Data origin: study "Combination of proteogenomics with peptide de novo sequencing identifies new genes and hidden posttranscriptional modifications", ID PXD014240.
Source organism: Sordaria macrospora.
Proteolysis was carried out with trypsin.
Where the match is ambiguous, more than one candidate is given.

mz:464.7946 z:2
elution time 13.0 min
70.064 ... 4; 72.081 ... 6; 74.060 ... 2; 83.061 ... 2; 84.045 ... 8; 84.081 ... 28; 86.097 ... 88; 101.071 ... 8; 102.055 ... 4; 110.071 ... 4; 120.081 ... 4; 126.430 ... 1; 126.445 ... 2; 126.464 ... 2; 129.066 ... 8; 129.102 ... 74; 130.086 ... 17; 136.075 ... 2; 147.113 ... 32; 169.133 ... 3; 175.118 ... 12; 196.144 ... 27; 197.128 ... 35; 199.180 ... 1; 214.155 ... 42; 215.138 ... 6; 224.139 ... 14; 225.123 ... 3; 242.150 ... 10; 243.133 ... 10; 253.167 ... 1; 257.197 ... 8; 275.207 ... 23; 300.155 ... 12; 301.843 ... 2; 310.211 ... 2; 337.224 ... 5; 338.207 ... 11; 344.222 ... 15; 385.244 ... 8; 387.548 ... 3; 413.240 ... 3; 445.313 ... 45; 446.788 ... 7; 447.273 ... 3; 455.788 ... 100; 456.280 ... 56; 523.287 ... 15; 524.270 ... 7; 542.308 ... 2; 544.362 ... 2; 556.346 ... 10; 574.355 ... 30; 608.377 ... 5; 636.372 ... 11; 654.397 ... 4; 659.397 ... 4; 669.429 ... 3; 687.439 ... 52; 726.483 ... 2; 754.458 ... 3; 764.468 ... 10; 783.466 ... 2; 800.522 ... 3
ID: QILEGIKK, probability 99%
PTMs: none; Formula: C42H77N11O12; Calculated mass: 927.5753 Da; Precursor error: -0.7 ppm; Cleavages seen: 6 of 7; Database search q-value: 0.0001; Protein: Peptidyl-prolyl cis-trans isomerase (SMACR_08818, A0A8S8ZGL9); Protein positions: 111-118; Measured neutral mass: 927.575 Da; Residues the ladder does not order: G5-I6
Ion assignments: 147.11 -> y1 +K, 275.21 -> y2 +K, 445.31 -> y4 +GI, 574.36 -> y5 +E, 687.44 -> y6 +L, 344.22 -> y6²⁺, 800.52 -> y7 +I, 242.15 -> b2 +QI, 129.10 -> y1-H2O, 130.09 -> y1-NH3, 257.20 -> y2-H2O, 556.35 -> y5-H2O, 669.43 -> y6-H2O, 224.14 -> b2-H2O, 225.12 -> b2-NH3, 337.22 -> b3-H2O, 338.21 -> b3-NH3, 523.29 -> b5-H2O, 524.27 -> b5-NH3, 636.37 -> b6-H2O, 764.47 -> b7-H2O, 101.07 -> a1, 214.16 -> a2, 455.79 -> prec-H2O²⁺, 456.28 -> prec-NH3²⁺, 215.14 -> int(LE-CO), 243.13 -> int(LE), 300.16 -> int(LEG), 413.24 -> int(ILEG), 84.05 -> E-H2O immonium, 84.08 -> K-NH3 immonium, 86.10 -> L/I immonium, 102.06 -> E immonium